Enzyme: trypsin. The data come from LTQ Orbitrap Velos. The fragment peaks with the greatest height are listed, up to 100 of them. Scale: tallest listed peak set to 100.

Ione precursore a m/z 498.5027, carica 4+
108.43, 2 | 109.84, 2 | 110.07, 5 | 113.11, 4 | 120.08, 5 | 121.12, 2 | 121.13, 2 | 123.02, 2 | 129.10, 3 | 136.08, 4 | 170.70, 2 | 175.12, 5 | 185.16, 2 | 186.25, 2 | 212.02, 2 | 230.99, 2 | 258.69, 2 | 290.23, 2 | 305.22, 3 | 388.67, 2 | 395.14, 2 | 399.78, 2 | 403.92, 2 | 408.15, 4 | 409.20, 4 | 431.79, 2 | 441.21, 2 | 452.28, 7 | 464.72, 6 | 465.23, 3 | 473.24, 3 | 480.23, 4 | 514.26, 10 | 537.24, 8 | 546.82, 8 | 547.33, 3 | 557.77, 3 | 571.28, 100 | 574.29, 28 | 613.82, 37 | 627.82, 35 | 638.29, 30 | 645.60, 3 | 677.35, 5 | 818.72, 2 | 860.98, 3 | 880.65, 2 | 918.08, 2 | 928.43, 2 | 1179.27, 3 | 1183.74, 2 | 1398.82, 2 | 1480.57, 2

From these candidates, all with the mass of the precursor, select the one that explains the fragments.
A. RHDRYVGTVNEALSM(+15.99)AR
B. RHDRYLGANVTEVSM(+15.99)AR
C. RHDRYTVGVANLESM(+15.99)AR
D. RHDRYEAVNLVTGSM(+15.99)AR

Answer: D
b and y ions matched: 3 for A, 3 for B, 3 for C and 11 for D.

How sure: very high, 99%
Matched peaks:
ion	m/z
H immonium	110.07
Y immonium	136.08
y1	175.12
b3	409.20
b7 2+	464.72
y5-CH4SO	473.24
y4	480.23
b8 2+	514.26
y5	537.24
b9 2+	571.28
y6-CH4SO	574.29
b10 2+	627.82
y6	638.29
b11 2+	677.35
b7	928.43